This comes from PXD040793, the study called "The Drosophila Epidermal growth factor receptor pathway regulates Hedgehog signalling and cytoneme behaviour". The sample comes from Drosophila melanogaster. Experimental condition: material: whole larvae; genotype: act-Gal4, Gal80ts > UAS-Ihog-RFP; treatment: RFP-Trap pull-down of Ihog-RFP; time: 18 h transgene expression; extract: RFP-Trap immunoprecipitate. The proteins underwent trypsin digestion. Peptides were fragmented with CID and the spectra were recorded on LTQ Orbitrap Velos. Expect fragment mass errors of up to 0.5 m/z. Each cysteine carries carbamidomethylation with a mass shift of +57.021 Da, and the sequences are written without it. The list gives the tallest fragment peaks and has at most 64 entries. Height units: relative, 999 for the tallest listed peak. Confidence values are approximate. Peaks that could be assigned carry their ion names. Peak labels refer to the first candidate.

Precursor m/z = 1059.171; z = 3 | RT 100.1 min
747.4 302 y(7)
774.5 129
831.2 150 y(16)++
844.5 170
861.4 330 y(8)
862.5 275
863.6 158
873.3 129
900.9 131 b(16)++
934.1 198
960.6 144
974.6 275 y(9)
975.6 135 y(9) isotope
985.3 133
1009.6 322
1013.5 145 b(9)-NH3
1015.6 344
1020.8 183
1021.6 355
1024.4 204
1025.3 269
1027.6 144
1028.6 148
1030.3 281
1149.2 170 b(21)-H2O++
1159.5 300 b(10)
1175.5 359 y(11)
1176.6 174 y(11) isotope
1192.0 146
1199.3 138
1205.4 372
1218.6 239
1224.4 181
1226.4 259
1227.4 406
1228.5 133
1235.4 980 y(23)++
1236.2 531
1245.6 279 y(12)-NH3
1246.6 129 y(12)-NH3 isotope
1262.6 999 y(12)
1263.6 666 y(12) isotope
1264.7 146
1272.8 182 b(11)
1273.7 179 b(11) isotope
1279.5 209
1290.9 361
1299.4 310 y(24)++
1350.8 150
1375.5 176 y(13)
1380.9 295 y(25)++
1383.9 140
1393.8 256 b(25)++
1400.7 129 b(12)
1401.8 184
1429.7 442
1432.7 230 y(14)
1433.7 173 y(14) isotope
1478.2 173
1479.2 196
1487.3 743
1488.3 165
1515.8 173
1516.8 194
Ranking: {"N(+0.98)GNEYKPLIEIQDNNGISNSINGYHADGK": 0.50, "NGN(+0.98)EYKPLIEIQDNNGISNSINGYHADGK": 0.15, "NGNEYKPLIEIQDNN(+0.98)GISNSINGYHADGK": 0.05, "NGNEYKPLIEIQDNNGISNSIN(+0.98)GYHADGK": 0.05}